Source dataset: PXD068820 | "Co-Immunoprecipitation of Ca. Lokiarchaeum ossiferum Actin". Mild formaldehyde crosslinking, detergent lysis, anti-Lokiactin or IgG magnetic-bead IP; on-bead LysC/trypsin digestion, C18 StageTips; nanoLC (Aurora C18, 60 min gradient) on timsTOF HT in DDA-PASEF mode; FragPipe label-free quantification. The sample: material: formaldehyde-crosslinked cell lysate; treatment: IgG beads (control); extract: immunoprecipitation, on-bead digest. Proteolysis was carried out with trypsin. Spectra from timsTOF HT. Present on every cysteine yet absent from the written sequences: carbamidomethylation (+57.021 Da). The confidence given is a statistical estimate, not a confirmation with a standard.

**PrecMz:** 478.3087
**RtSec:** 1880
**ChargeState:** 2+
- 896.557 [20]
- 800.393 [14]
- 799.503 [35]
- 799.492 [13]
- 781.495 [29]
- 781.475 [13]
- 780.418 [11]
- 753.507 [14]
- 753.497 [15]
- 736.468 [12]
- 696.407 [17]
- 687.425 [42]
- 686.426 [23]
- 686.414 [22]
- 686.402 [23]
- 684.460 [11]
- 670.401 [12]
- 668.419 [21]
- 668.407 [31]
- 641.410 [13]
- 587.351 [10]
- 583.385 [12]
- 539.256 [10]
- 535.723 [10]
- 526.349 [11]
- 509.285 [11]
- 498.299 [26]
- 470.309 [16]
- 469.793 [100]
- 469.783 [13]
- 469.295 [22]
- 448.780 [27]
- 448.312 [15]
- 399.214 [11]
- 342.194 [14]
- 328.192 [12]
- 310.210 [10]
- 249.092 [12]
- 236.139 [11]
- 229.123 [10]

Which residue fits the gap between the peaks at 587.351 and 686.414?
Peak-to-peak difference 99.063; matches valine (V), residue mass 99.068.

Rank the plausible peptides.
{"RIVEIGLR": "high"}

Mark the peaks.
y3-NH3 328.19
parent-H2O²⁺ 469.30
parent-NH3²⁺ 469.79
a4 470.31
b4 498.30
y5 587.35
b6 668.41
y6 686.41
a7 753.50
b7 781.50
y7 799.50

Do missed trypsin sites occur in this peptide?
After R1; 1 in total.